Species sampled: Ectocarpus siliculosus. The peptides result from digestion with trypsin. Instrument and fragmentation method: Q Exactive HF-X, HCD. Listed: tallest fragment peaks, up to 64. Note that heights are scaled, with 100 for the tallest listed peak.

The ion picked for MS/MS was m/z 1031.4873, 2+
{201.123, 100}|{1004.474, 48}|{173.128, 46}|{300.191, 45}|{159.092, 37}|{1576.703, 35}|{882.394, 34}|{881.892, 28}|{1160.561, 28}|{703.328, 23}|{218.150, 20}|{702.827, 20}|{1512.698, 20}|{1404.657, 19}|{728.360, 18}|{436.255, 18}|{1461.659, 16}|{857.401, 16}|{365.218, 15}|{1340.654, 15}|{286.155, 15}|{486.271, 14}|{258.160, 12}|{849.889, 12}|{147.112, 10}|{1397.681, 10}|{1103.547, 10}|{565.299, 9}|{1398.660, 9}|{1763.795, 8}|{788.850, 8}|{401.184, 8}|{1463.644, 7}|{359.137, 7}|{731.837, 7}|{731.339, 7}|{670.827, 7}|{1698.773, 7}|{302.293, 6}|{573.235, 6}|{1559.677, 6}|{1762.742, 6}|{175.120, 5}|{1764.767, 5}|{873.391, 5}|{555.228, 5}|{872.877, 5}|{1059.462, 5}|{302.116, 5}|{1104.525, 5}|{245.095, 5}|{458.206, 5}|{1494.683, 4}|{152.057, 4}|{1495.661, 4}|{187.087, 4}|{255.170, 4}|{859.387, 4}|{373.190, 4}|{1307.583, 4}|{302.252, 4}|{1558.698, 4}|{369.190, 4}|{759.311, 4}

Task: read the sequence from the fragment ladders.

Given a precursor m/z of 1031.4873 and a charge of 2+, the neutral mass equals 2060.960 Da.

Stepping through the y ions from the C-terminus, beginning from water plus a proton (19.018):
y1 147.112: +128.094 = K
y2 218.150: +71.038 = A
y3 365.218: +147.068 = F
y4 436.255: +71.037 = A
y5 565.299: +129.044 = E
y6 728.360: +163.061 = Y
y7 857.401: +129.041 = E
y8 1004.474: +147.073 = F
y9 1103.547: +99.073 = V
y10 1160.561: +57.014 = G
y11 1307.583: +147.022 = M(+15.99)
y13 1461.659: +154.076 = tentatively G + P, order unknown
y14 1576.703: +115.044 = a gap consistent with D
MH+ exceeds the last y ion by 485.26, corresponding to a gap, not read here

b series, reading in from the N-terminus, initial value a proton (1.007):
b2 201.123: +200.116 = tentatively L/I + S, or T + V, order unknown
b3 300.191: +99.068 = V
b4 486.271: +186.080 = W

Together the steps give [gap 200.116]VW[gap 115.044][gap 154.076]M(+15.99)GVFEYEAFAK, with each open stretch written as its mass.

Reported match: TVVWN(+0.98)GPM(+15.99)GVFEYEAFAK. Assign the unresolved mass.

TV accounts for the 200.116 gap (calc. 200.116).
N(+0.98) accounts for the 115.044 gap (calc. 115.027).
GP accounts for the 154.076 gap (calc. 154.074).
The peptide's calculated mass is 2060.955 Da.

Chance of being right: 99%
Peak annotations: y1 147.112; imm(W) 159.092; a2 173.128; b2 201.123; y2 218.150; int. PM(+15.99) 245.095; int. VW-CO 258.160; int. VW 286.155; b3 300.191; int. GPM(+15.99) 302.116; int. WN(+0.98)G 359.137; y3 365.218; int. VWN(+0.98) 401.184; y4 436.255; int. VWN(+0.98)G 458.206; b4 486.271; y5 565.299; y12-CH4SO^2 670.827; y12^2 702.827; y12^2 M+1 703.328; y6 728.360; y13^2 731.339; y13^2 M+1 731.837; y14^2 788.850; y15-CH4SO^2 849.889; y7 857.401; y15-H2O^2 872.877; y15^2 881.892; y15^2 M+1 882.394; y8 1004.474; y9 1103.547; y10 1160.561; y11 1307.583; y12-CH4SO 1340.654; y13-CH4SO 1397.681; y12 1404.657; y13 1461.659; y14-CH4SO 1512.698; y14-H2O 1558.698; y14-NH3 1559.677; y14 1576.703; y15-CH4SO 1698.773